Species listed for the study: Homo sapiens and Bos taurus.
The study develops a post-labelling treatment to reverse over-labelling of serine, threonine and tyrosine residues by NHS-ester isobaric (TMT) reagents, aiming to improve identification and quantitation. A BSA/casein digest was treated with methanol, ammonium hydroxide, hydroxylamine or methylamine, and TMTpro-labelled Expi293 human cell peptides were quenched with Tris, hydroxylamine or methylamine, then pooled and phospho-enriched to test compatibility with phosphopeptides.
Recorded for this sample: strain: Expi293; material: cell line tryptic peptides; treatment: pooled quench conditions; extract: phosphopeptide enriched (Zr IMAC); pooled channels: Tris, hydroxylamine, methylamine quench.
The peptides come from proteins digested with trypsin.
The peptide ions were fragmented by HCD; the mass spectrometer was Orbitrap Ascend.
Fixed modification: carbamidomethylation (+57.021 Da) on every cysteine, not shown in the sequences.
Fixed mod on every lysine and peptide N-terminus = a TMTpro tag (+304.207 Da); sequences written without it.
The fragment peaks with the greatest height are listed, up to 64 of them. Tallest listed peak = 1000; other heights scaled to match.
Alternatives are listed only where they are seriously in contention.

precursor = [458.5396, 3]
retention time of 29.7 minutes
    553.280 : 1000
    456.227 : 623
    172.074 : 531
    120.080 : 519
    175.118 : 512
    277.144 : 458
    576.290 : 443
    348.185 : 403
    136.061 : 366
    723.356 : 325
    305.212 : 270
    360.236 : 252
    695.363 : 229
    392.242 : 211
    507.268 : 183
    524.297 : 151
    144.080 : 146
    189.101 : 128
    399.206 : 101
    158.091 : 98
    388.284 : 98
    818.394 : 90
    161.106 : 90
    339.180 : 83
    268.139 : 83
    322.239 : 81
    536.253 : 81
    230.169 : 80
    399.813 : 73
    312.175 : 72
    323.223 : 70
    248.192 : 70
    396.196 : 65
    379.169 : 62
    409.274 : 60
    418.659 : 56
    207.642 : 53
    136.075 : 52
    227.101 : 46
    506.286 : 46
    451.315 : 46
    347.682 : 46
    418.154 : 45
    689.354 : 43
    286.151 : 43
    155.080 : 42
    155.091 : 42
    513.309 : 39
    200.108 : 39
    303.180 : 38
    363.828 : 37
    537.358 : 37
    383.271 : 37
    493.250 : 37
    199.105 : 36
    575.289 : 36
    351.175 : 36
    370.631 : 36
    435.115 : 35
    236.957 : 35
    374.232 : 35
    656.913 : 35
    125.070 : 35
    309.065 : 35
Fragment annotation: 175.118 y1 +R, 312.175 y2 +H, 399.206 y3 +S, 200.108 y3++, 456.227 y4 +G, 553.280 y5 +P, 277.144 y5++, 392.242 b1 +S, 507.268 b2 +D, 158.091 y1-NH3, 536.253 y5-NH3, 268.139 y5-H2O++, 576.290 b3-H3PO4, 723.356 b4-H3PO4, 155.080 int PG, 379.169 int PGSH, 120.080 imm. F, 305.212 cleaved tag
Assignment: SDS[+79.9663]FPGSHR
Assignment confidence: very high
Modified residues: phosphorylation on S3
Elemental formula: C49[13C]7H86N15[15N]2O21P
Calculated monoisotopic mass: 1372.6097 Da
Precursor error: -9.3 ppm
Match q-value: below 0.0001
Taxon: Homo sapiens
Order not shown by the fragments: S3-F4